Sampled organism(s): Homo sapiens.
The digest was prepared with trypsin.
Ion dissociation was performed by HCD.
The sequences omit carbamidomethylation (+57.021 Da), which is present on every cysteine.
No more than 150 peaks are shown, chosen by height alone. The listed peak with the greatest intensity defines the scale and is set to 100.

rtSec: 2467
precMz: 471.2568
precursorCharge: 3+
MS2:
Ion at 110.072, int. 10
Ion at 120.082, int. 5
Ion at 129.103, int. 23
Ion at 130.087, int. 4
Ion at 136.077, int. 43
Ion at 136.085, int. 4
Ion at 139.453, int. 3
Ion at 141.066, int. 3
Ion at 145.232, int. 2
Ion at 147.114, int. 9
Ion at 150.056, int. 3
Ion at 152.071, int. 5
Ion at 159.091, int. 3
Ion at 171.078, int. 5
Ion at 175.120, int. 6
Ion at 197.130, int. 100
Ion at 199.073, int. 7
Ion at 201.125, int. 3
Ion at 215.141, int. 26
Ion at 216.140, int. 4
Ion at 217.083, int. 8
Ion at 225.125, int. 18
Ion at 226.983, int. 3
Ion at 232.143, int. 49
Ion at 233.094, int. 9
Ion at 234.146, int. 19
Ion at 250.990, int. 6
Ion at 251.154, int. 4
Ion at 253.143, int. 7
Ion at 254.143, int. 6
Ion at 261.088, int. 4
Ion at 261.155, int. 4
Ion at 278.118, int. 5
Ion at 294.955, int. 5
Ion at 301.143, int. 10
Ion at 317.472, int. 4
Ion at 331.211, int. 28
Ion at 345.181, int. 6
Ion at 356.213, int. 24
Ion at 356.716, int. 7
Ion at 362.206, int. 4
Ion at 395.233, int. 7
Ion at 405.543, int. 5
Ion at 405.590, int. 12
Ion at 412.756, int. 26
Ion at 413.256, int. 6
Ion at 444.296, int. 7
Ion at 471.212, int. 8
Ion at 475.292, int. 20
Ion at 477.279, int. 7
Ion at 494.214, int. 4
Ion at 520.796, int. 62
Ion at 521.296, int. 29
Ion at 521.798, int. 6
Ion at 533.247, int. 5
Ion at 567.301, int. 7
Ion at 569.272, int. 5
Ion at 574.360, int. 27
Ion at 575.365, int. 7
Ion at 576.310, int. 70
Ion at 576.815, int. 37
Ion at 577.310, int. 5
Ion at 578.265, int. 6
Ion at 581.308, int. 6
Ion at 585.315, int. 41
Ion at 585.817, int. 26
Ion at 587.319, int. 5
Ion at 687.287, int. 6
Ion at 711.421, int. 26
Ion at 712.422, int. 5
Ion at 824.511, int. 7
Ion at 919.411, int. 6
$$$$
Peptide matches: {"ELESQ(+0.98)LHVLQSK": "high"}
Explained intensity: 57%
Source protein: TRAF3-interacting JNK-activating modulator (TRAF3IP3, Q9Y228)
Neutral mass: 1410.749 Da
Order not fixed by the main ion series: E1-L2
Marked peaks:
- imm. H, 110.072
- y1-H2O, 129.103
- y1-NH3, 130.087
- y1, 147.114
- internal ES-H2O, 199.073
- a2, 215.141
- internal ES, 217.083
- b2-H2O, 225.125
- y2, 234.146
- internal LH, 251.154
- y3-NH3, 345.181
- y6++, 356.213
- y6++ M+1, 356.716
- y3, 362.206
- y7++, 412.756
- y7++ M+1, 413.256
- y4, 475.292
- y8++, 477.279
- y9++, 520.796
- y9++ M+1, 521.296
- y9++ M+2, 521.798
- y5, 574.360
- y5 M+1, 575.365
- y10-H2O++, 576.310
- y10-H2O++ M+1, 576.815
- y10++, 585.315
- y10++ M+1, 585.817
- y6, 711.421
- y6 M+1, 712.422
- y7, 824.511